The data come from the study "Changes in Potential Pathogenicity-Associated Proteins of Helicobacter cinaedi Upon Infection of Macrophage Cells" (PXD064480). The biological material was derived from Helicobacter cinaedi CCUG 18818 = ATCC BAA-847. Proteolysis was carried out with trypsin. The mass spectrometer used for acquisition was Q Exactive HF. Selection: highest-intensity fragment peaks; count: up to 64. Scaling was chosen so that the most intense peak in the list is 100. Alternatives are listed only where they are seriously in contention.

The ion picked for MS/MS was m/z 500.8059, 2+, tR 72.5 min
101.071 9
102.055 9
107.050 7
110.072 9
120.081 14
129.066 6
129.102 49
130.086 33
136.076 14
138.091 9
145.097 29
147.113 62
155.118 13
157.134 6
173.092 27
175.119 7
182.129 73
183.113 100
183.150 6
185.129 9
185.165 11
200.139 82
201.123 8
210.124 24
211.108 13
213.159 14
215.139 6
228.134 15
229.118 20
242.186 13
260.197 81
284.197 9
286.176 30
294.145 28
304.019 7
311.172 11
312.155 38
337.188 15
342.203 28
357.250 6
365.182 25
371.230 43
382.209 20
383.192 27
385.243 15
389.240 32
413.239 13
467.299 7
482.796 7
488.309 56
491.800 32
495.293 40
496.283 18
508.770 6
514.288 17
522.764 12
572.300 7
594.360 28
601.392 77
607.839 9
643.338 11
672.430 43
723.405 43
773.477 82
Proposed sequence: QVTALVELK, very strong
Mods: none
Formula: C45H81N11O14
Mass error: +0.8 ppm
Intensity explained: 79%
Backbone bonds with an ion: 7 of 8
Source protein: Polyphosphate kinase (ppk, A0AAI8MNP2)
Protein positions: 388-396
Protein's organism: Helicobacter cinaedi
Observed mass: 999.597 Da
Peaks accounted for:
147.113 → y1
260.197 → y2
389.240 → y3
488.309 → y4
601.392 → y5
672.430 → y6
773.477 → y7
228.134 → b2
129.102 → y1-H2O
130.086 → y1-NH3
242.186 → y2-H2O
371.230 → y3-H2O
210.124 → b2-H2O
211.108 → b2-NH3
311.172 → b3-H2O
312.155 → b3-NH3
382.209 → b4-H2O
383.192 → b4-NH3
495.293 → b5-H2O
594.360 → b6-H2O
723.405 → b7-H2O
101.071 → a1
200.139 → a2
491.800 → p-H2O 2+
145.097 → TA-CO internal
157.134 → AL-CO internal
173.092 → TA internal
183.113 → VT-H2O internal
185.129 → AL internal
185.165 → LV-CO internal
201.123 → VT internal
213.159 → LV internal
229.118 → VE internal
284.197 → ALV internal
286.176 → TAL internal
342.203 → LVE internal
385.243 → VTAL internal
413.239 → ALVE internal
102.055 → E immonium